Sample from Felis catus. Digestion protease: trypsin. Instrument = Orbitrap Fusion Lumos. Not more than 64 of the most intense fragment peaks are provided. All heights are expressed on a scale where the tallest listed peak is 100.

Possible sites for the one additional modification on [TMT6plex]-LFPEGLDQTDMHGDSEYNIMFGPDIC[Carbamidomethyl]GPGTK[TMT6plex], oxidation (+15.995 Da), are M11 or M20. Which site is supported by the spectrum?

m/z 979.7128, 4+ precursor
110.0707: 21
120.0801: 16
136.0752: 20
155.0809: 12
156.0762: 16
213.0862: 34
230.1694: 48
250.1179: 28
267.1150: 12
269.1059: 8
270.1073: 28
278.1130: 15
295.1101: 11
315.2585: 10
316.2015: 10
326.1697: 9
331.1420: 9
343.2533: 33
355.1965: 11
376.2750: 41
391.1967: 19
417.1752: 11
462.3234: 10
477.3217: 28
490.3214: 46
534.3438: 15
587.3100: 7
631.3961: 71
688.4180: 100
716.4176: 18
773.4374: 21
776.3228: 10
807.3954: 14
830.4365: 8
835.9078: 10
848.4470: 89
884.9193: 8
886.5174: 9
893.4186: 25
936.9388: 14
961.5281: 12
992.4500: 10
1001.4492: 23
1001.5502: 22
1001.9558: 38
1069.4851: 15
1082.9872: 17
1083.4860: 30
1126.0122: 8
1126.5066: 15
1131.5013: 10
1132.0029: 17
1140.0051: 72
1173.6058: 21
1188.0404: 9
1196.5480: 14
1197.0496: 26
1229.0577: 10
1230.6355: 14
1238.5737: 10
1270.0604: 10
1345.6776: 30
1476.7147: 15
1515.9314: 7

Compatible with b14²⁺ at 893.4186, b16²⁺ at 1001.4492 and b18²⁺ at 1140.0051: M20. Not compatible: M11. Site: M20. Peptide: [TMT6plex]-LFPEGLDQTDMHGDSEYNIM[Oxidation]FGPDIC[Carbamidomethyl]GPGTK[TMT6plex].

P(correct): 0.99
Ion assignments: H immonium (110.0707) | F immonium (120.0801) | Y immonium (136.0752) | GP internal (155.0809) | PD internal (213.0862) | whole tag (230.1694) | YN-CO internal (250.1179) | M[Oxidation]F-CO internal (267.1150) | MH internal (269.1059) | GPD internal (270.1073) | YN internal (278.1130) | M[Oxidation]F internal (295.1101) | a1 (315.2585) | y4²⁺ (316.2015) | PDI internal (326.1697) | IC[Carbamidomethyl]G internal (331.1420) | b1 (343.2533) | y1 (376.2750) | YNI internal (391.1967) | FGPD internal (417.1752) | a2 (462.3234) | y2 (477.3217) | b2 (490.3214) | y3 (534.3438) | y9²⁺ (587.3100) | y4 (631.3961) | y5 (688.4180) | b4 (716.4176) | b5 (773.4374) | b12²⁺ (807.3954) | y6-H2O (830.4365) | b13²⁺ (835.9078) | y6 (848.4470) | b6 (886.5174) | b14²⁺ (893.4186) | b15²⁺ (936.9388) | y7 (961.5281) | b16-H2O²⁺ (992.4500) | b16²⁺ (1001.4492) | b7 (1001.5502) | b16²⁺ isotope (1001.9558) | b17²⁺ (1082.9872) | b17²⁺ isotope (1083.4860) | b18-NH3²⁺ (1131.5013) | b18-NH3²⁺ isotope (1132.0029) | b18²⁺ (1140.0051) | y9 (1173.6058) | b19-NH3²⁺ (1188.0404) | b19²⁺ (1196.5480) | b19²⁺ isotope (1197.0496) | b20²⁺ (1270.0604) | b10 (1345.6776) | b11 (1476.7147)